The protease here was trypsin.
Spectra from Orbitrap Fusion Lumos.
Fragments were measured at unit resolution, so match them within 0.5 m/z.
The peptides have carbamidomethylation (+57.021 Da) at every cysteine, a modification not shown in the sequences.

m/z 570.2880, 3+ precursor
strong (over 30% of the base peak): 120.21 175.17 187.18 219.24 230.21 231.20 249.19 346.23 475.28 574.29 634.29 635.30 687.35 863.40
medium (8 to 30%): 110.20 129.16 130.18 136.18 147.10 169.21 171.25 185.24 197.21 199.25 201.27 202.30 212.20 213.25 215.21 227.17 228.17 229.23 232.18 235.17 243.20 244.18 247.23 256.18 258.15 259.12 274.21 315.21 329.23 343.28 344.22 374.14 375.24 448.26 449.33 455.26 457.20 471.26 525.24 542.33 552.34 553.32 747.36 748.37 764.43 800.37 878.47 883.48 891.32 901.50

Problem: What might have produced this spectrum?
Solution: TQFSGDTATLLVENGR
ID confidence: 99%

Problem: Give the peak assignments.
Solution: 175.17 = y1+ | 232.18 = y2+ | 346.23 = y3+ | 475.28 = y4+ | 574.29 = y5+ | 687.35 = y6+ | 800.37 = y7+ | 901.50 = y8+ | 230.21 = b2+ | 455.26 = b9++ | 329.23 = y3-NH3+ | 120.21 = imm. F

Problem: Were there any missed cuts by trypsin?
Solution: The peptide contains none.

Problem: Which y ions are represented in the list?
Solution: y1, y2, y3, y4, y5, y6, y7 and y8.

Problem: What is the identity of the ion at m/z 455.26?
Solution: The peak at m/z 455.26 is assigned to b9++, which represents the first 9 residues (TQFSGDTAT), charge 2+.

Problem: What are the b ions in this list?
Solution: b2 and b9.